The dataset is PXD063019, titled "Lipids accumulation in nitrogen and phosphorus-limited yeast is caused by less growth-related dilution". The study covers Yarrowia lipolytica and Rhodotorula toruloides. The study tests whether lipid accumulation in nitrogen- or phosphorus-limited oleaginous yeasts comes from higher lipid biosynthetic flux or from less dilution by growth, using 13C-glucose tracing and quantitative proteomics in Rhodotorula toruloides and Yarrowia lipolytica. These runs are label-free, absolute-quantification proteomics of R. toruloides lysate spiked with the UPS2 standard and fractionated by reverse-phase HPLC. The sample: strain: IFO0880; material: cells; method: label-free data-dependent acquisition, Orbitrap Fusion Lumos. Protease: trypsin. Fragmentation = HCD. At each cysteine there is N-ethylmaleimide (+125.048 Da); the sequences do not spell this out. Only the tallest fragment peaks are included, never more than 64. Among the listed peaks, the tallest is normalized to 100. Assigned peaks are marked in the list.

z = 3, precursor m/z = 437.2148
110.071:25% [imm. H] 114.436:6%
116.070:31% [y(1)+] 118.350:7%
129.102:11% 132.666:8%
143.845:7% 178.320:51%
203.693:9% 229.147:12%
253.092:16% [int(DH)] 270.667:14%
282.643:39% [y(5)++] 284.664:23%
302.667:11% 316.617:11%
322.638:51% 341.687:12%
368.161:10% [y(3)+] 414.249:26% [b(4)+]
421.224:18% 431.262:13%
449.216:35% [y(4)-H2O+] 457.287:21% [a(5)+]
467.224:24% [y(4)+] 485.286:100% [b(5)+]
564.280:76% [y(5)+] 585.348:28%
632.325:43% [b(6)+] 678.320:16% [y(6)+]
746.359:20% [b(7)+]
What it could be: {"TRGVAM(ox)NPVDHP": "near certain"}
Explained intensity: 62%; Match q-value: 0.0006; Neutral mass: 1308.623 Da; Termini: one end was not made by the enzyme; Order not fixed by the main ion series: T1-V4, D10-H11